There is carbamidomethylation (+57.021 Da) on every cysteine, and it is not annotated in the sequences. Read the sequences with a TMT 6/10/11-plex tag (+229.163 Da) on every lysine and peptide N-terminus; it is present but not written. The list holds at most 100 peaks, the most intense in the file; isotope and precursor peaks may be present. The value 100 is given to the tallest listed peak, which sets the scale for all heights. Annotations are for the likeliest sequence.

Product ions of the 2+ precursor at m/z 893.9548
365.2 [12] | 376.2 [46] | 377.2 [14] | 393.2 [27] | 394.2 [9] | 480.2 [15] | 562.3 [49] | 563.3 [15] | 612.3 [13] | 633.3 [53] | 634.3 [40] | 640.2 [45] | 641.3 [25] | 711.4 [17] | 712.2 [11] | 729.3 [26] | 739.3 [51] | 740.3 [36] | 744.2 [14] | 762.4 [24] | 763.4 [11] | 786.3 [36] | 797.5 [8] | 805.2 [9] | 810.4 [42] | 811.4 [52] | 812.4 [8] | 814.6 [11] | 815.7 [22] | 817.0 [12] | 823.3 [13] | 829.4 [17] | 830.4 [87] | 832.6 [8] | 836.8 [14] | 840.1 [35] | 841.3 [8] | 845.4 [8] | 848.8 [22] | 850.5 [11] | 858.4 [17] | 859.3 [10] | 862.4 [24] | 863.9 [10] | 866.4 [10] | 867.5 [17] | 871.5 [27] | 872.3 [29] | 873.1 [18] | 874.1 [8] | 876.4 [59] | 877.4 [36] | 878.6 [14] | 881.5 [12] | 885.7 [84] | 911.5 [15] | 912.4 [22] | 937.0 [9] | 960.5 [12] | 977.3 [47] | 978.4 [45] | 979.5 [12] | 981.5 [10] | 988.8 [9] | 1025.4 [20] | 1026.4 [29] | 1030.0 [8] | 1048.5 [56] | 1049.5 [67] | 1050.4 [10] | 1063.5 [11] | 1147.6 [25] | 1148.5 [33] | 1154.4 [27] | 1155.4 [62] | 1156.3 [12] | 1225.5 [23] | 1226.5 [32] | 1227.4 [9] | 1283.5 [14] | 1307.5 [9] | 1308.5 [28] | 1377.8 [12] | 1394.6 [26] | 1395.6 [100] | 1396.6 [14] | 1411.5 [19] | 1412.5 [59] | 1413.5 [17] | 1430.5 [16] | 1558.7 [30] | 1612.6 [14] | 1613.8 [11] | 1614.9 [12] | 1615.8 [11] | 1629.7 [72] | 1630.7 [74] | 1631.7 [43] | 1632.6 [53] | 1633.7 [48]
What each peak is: a1 at 365.2, y1 at 376.2, y1 M+1 at 377.2, b1 at 393.2, b1 M+1 at 394.2, b2 at 480.2, y3 at 562.3, y3 M+1 at 563.3, a3 at 612.3, y4 at 633.3, b3 at 640.2, a4 at 711.4, b4 at 739.3, y5 at 762.4, y5 M+1 at 763.4, b5 at 810.4, y6-H2O at 858.4, y6-H2O M+1 at 859.3, y6 at 876.4, y6 M+1 at 877.4, b6 at 911.5, y7 at 977.3, b7 at 1025.4, y8 at 1048.5, y9 at 1147.6, b8 at 1154.4, b9 at 1225.5, y10 at 1307.5, y11 or b11-NH3 at 1394.6, b11 at 1411.5
Best hit: YSCVATNEAGEK - 99%
Theoretical neutral mass: 1785.8973 Da; Matched intensity: 31%; Precursor neutral mass: 1785.895 Da

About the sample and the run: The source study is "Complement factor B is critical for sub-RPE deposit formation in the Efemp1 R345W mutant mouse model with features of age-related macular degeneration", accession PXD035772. The origin of the sample is Mus musculus. Peptides were produced with trypsin as the protease. MS instrument: Orbitrap Fusion Lumos | fragmentation: CID. Expect fragment mass errors of up to 0.5 m/z.